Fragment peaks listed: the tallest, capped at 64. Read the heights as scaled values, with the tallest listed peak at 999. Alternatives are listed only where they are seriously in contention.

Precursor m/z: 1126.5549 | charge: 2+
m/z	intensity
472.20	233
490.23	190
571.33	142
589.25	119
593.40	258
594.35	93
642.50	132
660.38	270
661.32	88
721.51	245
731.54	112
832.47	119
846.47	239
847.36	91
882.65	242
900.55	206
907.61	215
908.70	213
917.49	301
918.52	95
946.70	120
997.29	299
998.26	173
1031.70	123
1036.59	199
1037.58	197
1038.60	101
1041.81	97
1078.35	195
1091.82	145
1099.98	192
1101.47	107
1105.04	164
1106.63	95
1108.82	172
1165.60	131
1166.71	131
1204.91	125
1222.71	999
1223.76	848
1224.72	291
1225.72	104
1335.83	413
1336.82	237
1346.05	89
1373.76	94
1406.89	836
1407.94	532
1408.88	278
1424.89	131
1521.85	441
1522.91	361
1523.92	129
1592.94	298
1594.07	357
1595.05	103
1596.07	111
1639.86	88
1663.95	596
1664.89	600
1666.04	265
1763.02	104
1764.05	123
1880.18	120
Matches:
  M(+57.02)ATEVAADALGEEWKGYVVR (low)
  (+57.02)-MATEVAADALGEEWKGYVVR (very low)
The peaks do not settle the modification site.
Neutral mass: 2251.095 Da
Assigned peaks, taking the likeliest candidate:
1222.71 → y10
1223.76 → y10 13C
1406.89 → y12
1664.89 → y15 13C
1663.95 → y15
1407.94 → y12 13C
1521.85 → y13
1335.83 → y11
1522.91 → y13 13C
1594.07 → y14 13C
917.49 → b9
997.29 → y18^2+
1592.94 → y14
660.38 → b6
593.40 → y5
721.51 → y6
846.47 → b8
1336.82 → y11 13C
472.20 → b4-18
907.61 → y7
1036.59 → y8
490.23 → b4
571.33 → b5-18
642.50 → b6-18
1165.60 → y9
1764.05 → y16 13C
946.70 → y17^2+
832.47 → y15^2+
589.25 → b5
731.54 → b7
1763.02 → y16
918.52 → b9 13C
594.35 → y5 13C
847.36 → b8 13C
661.32 → b6 13C

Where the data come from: The study's record names Homo sapiens and Mus musculus. The sample: method: CID, ion trap MS/MS peak list (MaxQuant). Proteolytic enzyme: trypsin. MS2 resolution: low (0.5 m/z tolerance).